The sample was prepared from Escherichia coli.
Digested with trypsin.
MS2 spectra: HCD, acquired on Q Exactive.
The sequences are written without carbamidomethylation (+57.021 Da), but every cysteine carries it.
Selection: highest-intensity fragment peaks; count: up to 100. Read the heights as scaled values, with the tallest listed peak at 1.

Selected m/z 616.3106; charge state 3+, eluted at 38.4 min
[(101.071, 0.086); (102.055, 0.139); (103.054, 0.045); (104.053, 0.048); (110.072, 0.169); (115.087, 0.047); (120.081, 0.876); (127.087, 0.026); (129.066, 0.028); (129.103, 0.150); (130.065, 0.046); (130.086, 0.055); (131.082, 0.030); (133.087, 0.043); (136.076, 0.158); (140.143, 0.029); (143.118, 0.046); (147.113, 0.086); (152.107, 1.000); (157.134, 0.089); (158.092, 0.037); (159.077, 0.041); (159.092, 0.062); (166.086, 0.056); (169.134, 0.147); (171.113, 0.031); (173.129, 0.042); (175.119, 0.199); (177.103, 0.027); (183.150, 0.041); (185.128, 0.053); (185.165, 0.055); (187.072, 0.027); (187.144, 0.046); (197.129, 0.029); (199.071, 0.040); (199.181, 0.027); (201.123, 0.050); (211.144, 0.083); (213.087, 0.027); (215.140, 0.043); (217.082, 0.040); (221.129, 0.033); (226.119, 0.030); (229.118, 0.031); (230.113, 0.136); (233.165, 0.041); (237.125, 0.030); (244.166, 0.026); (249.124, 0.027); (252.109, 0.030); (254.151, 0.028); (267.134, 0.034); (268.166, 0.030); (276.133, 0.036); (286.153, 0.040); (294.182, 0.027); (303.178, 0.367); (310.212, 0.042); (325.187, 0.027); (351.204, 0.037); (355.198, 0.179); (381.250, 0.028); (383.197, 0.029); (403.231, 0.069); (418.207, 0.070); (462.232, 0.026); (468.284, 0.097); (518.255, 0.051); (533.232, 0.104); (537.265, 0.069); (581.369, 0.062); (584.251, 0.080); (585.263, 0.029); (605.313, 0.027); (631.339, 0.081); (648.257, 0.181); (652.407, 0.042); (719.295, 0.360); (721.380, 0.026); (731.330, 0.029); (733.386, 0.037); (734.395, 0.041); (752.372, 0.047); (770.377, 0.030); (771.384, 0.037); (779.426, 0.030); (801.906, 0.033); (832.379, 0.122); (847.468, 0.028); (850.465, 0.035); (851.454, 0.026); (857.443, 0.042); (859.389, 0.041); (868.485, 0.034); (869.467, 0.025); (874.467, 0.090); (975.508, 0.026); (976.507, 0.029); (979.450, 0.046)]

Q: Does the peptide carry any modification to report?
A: Yes, this peptide has crotonylation on K3.

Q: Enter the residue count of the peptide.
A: Residues: 16.

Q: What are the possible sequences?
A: SAK(cr)IIASEFLADDDQR (0.99)

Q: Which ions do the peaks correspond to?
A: imm(Q) = 101.071; imm(E) = 102.055; imm(F) = 120.081; a2 = 131.082; y1-NH3 = 158.092; b2 = 159.077; y1 = 175.119; y2-NH3 = 286.153; y2 = 303.178; b3 = 355.198; AK(cr)I internal = 381.250; y3 = 418.207; b4 = 468.284; y4 = 533.232; b5 = 581.369; y5 = 648.257; b6 = 652.407; y6 = 719.295; y7 = 832.379; b8-H2O = 850.465; b8-NH3 = 851.454; b8 = 868.485; y8 = 979.450

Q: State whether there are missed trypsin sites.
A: There are none.

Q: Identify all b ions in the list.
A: b2, b3, b4, b5, b6 and b8.

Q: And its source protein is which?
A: Aldose 1-epimerase (galM, P0A9C3), residues 224 to 239.

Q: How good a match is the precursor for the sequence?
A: The calculated m/z equals 616.3109; accordingly, the error equals -0.5 ppm.